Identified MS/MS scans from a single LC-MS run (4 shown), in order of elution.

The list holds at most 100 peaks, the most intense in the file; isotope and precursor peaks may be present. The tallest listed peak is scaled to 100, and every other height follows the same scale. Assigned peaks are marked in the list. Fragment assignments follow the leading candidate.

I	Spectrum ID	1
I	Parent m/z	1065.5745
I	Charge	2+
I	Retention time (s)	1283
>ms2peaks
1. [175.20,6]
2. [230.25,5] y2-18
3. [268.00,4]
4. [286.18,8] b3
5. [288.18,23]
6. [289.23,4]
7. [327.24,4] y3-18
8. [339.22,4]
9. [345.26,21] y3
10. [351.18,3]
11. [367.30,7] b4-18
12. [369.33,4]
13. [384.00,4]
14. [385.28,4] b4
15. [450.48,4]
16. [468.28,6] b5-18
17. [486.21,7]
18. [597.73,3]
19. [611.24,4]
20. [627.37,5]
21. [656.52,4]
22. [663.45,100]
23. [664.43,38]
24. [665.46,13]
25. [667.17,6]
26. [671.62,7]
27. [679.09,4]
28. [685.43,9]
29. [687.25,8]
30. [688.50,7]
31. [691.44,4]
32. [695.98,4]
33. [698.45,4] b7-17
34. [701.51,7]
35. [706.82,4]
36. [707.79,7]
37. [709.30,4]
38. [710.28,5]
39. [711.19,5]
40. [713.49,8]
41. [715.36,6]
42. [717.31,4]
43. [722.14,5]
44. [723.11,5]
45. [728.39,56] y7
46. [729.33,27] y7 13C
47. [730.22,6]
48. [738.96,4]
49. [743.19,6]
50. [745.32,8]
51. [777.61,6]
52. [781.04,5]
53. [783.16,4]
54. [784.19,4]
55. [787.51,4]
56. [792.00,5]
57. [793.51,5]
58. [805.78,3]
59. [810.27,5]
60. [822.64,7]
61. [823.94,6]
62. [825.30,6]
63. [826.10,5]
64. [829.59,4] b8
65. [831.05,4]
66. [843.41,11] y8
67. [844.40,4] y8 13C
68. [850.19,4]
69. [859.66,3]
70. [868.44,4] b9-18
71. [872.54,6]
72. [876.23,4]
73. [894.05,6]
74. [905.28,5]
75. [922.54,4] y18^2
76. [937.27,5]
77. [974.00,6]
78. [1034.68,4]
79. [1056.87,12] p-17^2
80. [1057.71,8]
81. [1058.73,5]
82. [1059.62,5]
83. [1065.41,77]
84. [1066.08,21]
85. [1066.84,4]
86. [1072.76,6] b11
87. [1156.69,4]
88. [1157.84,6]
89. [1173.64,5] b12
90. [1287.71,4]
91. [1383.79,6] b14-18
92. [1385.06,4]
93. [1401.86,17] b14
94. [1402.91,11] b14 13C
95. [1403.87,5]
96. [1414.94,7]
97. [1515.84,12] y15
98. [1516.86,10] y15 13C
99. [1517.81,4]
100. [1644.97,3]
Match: IATVTKTNGSVTIDPGTQPTK selected as M+1 [99%]
Molecular formula: C91H157N25O33
Intensity explained: 28%
Precursor neutral mass: 2129.134 Da (M+1 peak)

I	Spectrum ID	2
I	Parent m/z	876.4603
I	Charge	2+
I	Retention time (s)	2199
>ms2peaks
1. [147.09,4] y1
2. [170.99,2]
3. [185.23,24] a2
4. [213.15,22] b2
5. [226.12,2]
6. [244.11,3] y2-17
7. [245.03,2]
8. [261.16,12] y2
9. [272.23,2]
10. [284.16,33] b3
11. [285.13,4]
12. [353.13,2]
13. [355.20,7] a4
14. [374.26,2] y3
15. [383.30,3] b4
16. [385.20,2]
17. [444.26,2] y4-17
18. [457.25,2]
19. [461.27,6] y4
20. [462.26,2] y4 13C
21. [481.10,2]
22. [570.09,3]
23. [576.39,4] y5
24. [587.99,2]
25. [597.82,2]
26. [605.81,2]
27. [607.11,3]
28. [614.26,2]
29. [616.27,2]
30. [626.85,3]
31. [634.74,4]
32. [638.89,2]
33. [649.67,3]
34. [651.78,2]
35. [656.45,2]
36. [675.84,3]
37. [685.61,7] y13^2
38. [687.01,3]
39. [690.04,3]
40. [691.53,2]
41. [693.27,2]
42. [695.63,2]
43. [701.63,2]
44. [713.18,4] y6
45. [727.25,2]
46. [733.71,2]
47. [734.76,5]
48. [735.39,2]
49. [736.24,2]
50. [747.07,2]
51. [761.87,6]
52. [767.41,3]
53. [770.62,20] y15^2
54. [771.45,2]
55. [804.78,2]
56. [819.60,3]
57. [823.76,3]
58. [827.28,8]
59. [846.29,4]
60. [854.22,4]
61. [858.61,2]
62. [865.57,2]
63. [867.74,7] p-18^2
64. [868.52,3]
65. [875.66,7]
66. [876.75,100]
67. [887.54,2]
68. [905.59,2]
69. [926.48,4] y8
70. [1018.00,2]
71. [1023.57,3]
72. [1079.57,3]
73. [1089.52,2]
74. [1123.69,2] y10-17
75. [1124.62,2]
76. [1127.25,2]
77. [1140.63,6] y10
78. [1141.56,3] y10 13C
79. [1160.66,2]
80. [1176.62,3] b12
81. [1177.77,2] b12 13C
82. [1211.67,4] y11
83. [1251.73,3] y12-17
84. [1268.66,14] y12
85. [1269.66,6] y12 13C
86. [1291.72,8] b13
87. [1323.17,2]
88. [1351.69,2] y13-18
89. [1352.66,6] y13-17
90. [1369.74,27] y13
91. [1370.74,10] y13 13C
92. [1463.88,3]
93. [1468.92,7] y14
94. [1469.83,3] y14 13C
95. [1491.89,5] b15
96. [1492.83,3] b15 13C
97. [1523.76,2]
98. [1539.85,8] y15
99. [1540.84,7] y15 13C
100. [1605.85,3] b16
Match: VIAVTGATLVNDDSLNK, carrying a sodium ion in place of a proton (+21.982 Da) at an undetermined site [90%]
Precursor neutral mass: 1750.906 Da

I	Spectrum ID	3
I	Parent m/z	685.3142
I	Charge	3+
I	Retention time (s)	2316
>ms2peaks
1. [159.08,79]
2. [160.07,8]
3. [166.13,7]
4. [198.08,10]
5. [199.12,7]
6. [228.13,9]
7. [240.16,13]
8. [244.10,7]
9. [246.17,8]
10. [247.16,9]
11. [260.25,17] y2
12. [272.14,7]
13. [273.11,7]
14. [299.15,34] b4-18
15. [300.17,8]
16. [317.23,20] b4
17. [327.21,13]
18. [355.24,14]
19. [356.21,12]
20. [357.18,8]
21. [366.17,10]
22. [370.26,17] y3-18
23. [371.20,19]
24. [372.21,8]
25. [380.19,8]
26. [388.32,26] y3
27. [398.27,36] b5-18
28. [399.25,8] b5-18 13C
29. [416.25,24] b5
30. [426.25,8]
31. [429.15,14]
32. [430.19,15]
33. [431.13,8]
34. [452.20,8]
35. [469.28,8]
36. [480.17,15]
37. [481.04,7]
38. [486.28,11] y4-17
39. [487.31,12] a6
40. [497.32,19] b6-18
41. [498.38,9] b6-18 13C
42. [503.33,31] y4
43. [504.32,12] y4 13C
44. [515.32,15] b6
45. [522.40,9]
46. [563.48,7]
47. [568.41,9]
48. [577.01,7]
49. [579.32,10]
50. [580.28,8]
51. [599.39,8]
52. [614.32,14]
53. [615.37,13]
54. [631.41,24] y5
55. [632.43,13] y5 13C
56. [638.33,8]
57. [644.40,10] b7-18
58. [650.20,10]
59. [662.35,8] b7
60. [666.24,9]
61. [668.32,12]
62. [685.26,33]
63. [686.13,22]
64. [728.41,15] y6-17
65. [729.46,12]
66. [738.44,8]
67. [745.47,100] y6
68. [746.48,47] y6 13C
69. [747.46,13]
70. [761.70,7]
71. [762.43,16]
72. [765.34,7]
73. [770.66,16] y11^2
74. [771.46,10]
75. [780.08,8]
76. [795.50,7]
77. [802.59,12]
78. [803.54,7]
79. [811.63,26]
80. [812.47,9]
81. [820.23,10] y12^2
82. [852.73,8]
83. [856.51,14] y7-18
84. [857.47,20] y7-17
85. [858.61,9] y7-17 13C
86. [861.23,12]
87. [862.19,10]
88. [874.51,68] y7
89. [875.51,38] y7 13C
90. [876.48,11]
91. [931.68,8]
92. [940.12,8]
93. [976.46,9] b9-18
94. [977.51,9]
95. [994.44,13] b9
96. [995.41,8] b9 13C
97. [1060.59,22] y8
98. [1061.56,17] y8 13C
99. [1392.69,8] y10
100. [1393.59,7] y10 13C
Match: ASGTVVM[+15.9949]W[+31.9898]NWENQDQLK [85%]
Molecular formula: C88H132N24O31S
Intensity explained: 51%
Precursor neutral mass: 2052.921 Da

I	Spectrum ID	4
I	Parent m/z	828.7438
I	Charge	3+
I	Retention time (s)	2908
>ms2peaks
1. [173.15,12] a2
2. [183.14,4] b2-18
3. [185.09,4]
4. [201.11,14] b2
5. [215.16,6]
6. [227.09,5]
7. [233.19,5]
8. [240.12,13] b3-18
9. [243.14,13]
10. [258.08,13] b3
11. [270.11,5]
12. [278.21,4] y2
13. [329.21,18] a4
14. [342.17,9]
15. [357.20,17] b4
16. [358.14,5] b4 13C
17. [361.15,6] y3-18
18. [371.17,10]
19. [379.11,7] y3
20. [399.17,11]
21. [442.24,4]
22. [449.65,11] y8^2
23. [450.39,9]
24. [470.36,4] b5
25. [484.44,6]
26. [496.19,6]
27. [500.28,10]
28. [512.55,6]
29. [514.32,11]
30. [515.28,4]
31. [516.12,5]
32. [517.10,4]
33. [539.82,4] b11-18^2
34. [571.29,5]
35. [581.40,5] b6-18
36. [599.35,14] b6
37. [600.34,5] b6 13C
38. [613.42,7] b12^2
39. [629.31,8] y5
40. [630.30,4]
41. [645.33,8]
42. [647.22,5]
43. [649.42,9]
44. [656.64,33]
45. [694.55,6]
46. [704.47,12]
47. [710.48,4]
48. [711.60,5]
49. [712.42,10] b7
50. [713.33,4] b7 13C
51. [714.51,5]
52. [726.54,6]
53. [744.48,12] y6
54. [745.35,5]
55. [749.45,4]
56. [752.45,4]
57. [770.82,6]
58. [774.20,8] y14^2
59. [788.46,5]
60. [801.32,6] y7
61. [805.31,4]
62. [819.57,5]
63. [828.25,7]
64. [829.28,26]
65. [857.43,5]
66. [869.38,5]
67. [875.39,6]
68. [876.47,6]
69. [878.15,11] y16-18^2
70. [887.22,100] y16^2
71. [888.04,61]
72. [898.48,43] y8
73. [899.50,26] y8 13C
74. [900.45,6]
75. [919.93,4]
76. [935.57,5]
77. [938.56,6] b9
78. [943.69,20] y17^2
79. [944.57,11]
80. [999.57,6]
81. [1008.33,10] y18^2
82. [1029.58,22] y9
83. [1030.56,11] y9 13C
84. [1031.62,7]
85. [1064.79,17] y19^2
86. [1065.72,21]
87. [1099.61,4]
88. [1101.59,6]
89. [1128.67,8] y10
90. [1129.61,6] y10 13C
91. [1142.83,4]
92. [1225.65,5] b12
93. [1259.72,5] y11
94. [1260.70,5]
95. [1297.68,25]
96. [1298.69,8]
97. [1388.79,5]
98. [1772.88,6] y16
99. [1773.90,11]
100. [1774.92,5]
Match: VTGVIEIPEGTEMVMPGDHITMK [99%]
Molecular formula: C107H178N26O35S3
Intensity explained: 50%
Precursor neutral mass: 2483.210 Da

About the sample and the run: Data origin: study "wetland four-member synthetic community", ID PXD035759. A four-species synthetic wetland community (cellulolytic fermenter, sulfate reducer, hydrogenotrophic and acetoclastic methanogens) was grown on cellulose for 7 days, with or without daily sulfate addition, to study cross-feeding and the response to sulfate intrusion. Cell pellets lysed in SDS/DTT buffer at 60 °C, TCA/acetone precipitation, filter-aided sample preparation with Trypsin/LysC digestion; 2D-LC-MS/MS, label-free, on an Orbitrap instrument. Experimental condition: organism: Ruminiclostridium cellulolyticum + Desulfovibrio vulgaris + Methanospirillum hungatei + Methanosaeta concilii; strain: H10 + Hildenborough + JF-1 + GP6; material: cells (quad-culture cell pellet); medium: modified VM medium with 10 g/L cellulose. Protease: trypsin. Spectra from LTQ Orbitrap Elite, fragmentation method HCD. MS2 resolution: low (0.5 m/z tolerance).